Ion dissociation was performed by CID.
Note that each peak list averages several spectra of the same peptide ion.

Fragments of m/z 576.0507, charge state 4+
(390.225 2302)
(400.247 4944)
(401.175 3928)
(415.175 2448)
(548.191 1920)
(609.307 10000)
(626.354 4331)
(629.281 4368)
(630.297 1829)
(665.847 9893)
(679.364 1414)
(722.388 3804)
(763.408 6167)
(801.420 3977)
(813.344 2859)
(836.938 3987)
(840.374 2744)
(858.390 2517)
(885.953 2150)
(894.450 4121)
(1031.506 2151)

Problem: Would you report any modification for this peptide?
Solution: No modification to report.

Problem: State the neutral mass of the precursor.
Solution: 2300.174 Da = 4 × (m/z − 1.00728).

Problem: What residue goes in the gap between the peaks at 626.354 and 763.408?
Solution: They sit 137.054 apart, and that matches histidine (H) (residue mass 137.059).

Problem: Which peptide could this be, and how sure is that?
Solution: VWDLDAGTLLSVMHHHVGSVK 99%

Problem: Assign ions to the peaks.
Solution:
y11++	609.307
y12++	665.847
y7	763.408
b5	629.281
y6	626.354
y17++	894.450
y16++	836.938
y15++	801.420
b3	401.175
y13++	722.388
b8-H2O	840.374
b8	858.390
internal DLDA	415.175
y4	390.225
y9	1031.506